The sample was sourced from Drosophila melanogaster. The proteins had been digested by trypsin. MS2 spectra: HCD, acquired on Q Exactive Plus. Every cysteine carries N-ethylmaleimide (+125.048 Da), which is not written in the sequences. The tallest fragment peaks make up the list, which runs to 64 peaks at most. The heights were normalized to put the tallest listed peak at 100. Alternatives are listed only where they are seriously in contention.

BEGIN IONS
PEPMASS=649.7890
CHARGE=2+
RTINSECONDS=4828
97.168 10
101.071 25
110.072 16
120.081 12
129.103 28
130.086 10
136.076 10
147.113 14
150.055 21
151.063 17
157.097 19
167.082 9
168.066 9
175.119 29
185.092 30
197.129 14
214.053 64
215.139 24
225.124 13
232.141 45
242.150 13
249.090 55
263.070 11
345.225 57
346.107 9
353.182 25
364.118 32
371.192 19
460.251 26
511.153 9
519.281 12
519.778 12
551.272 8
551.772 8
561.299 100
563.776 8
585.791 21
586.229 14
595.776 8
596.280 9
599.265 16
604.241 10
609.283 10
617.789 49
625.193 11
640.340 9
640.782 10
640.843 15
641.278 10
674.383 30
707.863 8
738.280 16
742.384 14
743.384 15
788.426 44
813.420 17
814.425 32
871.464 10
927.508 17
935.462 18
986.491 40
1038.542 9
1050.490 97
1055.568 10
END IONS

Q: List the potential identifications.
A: TM(ox)DM(ox)NITDLGR
Chance of being right: 0.99
Alternative assignments: -

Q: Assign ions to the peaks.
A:
y1	175.119
b2-CH4SO	185.092
internal IT-H2O	197.129
internal IT	215.139
y2	232.141
b2	249.090
internal M(ox)D	263.070
y3	345.225
b3-H2O	346.107
b3	364.118
y4	460.251
b4	511.153
y5	561.299
y10²⁺	599.265
parent-CH4SO²⁺	617.789
b5	625.193
parent-H2O²⁺	640.782
parent-NH3²⁺	641.278
y6	674.383
b6	738.280
y7	788.426
y8-CH4SO	871.464
y8	935.462
y9-CH4SO	986.491
y9	1050.490

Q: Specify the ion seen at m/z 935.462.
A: Ion y8 is the peak at m/z 935.462: the last 8 residues (MNITDLGR), charge 1+.

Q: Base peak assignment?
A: What appears at m/z 561.299 is y5, namely the last 5 residues (TDLGR), charge 1+.

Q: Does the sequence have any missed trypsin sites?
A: The peptide contains none.

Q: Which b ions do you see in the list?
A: b2, b3, b4, b5 and b6.